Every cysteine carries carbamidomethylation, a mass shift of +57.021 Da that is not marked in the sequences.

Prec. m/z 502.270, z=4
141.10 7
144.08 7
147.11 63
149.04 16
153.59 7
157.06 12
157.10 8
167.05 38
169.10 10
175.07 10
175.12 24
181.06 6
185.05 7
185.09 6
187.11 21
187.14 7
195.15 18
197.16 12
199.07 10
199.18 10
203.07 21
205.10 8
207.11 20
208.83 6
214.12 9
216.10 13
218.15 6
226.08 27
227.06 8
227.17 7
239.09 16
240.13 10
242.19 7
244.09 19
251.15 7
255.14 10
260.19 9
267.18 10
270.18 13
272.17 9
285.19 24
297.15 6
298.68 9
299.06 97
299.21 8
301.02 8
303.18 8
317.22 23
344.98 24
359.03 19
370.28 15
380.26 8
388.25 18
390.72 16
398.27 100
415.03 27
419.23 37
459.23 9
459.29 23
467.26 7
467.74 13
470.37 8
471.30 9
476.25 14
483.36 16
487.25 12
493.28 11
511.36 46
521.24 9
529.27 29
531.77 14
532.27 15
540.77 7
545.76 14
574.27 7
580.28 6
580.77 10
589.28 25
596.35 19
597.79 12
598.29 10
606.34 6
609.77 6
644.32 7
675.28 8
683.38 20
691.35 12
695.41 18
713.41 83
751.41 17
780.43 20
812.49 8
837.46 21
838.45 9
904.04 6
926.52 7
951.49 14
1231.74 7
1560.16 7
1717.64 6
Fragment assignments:
- y1+, 147.11
- y2+, 260.19
- y3+, 317.22
- y4+, 388.25
- y5+, 459.29
- y6+, 596.35
- y6++, 298.68
- y7+, 683.38
- y8+, 780.43
- y8++, 390.72
- y9+, 837.46
- y9++, 419.23
- y10+, 951.49
- y10++, 476.25
- y11++, 540.77
- y12++, 597.79
- b3+, 285.19
- b4+, 398.27
- b5+, 511.36
- b7+, 713.41
- b8+, 812.49
- b9+, 926.52
- y2-H2O+, 242.19
- y3-H2O+, 299.21
- y10-NH3++, 467.74
- y11-H2O++, 531.77
- y12-NH3++, 589.28
- b2-NH3+, 169.10
- b3-H2O+, 267.18
- b4-H2O+, 380.26
- b7-H2O+, 695.41
- a4+, 370.28
- a5+, 483.36
- internal-GV, 157.10
- internal-SD-CO, 175.07
- internal-SD-H2O, 185.05
- internal-PS, 185.09
- internal-LI-CO, 199.18
- internal-SD, 203.07
- internal-VN, 214.12
- internal-NE-CO, 216.10
- internal-NE-H2O, 226.08
- internal-LI, 227.17
- internal-NE, 244.09
- internal-GVL, 270.18
- internal-PSHAAG, 521.24
- y11-H2O++ 13C, 532.27
Call: KGVLISDVNENGPSHAAGIK
Posterior probability: 0.99
Also possible: none
Mods: none
Monoisotopic mass: 2005.0593 Da
Intensity explained: 57%
Backbone bonds with an ion: 16 of 19
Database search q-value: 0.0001

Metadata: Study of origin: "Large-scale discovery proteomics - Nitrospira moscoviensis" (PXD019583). The sample was taken from Nitrospira moscoviensis. Experimental condition: run type: fraction series; strain: M-1; genome: NZ_CP011801.1; material: cells; medium: NOB mineral salts medium with nitrite; setting: membrane bioreactor, steady state; extract: soluble protein fraction, high pH reversed-phase fractionated; fraction: high pH fraction 4. Proteins were digested with trypsin. Data acquired on Q Exactive.